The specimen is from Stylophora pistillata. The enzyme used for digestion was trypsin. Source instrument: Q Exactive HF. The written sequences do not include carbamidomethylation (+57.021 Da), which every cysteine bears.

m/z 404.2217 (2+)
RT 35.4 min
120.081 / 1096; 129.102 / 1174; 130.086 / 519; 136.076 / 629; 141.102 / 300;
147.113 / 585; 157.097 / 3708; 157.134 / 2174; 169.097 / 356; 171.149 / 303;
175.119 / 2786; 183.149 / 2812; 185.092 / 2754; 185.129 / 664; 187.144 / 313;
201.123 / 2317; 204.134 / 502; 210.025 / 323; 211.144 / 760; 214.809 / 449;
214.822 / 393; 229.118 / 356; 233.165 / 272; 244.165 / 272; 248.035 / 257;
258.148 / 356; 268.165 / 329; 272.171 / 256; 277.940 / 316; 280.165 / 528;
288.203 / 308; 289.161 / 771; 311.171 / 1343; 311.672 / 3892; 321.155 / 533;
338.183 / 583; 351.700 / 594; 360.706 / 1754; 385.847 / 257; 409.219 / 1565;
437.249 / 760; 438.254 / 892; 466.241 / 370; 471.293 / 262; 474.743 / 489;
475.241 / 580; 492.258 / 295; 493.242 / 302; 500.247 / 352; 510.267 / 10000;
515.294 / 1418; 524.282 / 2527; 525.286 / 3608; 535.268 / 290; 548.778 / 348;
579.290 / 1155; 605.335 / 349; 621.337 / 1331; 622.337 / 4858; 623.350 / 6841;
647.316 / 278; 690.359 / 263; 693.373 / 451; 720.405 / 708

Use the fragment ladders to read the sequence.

The precursor appears at m/z 404.2217 with charge 2+; its neutral mass is 806.429 Da.

y series, C-terminal residue first, counted from water plus a proton (19.018):
y1 175.119: +156.101 = R
y2 338.183: +163.064 = Y
y3 409.219: +71.036 = A
y4 510.267: +101.048 = T
y5 623.350: +113.083 = L/I
y6 720.405: +97.055 = P
The gap from the last y ion to the whole peptide (MH+) is 87.03, which corresponds to S

The matched peptide is SPITAYR, calculated mass 806.429 Da. The masses do not tell L from I, so that choice is not read from the ladders.

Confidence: 0.99
Identified fragments:
175.12 y1+ +R
338.18 y2+ +Y
409.22 y3+ +A
510.27 y4+ +T
623.35 y5+ +I
720.41 y6+ +P
360.71 y6++
185.09 b2+ +SP
321.16 y2-NH3+
492.26 y4-H2O+
493.24 y4-NH3+
605.34 y5-H2O+
351.70 y6-H2O++
280.17 b3-H2O+
157.10 a2+
183.15 int. PI-CO
211.14 int. PI
136.08 immonium Y